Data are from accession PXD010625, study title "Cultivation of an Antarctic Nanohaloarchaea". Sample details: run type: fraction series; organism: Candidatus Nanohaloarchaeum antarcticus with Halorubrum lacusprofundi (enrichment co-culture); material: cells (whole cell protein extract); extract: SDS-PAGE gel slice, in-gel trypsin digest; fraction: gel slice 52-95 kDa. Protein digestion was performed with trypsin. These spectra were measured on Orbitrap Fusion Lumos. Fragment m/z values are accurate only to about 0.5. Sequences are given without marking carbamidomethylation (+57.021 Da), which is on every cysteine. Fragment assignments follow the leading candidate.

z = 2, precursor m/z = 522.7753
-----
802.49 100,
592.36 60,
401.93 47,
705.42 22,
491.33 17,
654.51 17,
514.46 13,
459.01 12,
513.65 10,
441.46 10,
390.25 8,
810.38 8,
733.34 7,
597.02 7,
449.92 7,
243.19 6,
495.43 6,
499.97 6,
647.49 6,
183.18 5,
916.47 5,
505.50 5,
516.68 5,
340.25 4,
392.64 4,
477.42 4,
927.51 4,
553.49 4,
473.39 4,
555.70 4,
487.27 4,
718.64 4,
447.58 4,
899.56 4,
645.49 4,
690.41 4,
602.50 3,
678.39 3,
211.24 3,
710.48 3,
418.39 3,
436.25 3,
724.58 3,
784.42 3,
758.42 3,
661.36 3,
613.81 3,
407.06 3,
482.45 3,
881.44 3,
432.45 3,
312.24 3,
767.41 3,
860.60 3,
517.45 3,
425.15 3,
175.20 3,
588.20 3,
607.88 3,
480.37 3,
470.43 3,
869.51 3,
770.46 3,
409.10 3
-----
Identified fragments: 175.20: y(1), 243.19: b(3), 312.24: a(4), 340.25: b(4), 390.25: y(3), 401.93: y(7)^2+, 436.25: b(5)-NH3, 459.01: y(8)^2+, 473.39: y(4)-H2O, 491.33: y(4), 513.65: precursor-H2O^2+, 592.36: y(5), 705.42: y(6), 802.49: y(7), 916.47: y(8)
Ranking:
1) GANPITTSQR (firm)
Chemical formula: C42H73N15O16; Calculated monoisotopic mass: 1043.5360 Da; Bond coverage: 7 of 9; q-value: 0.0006; Residues the ladder does not order: G1-A2, S8-Q9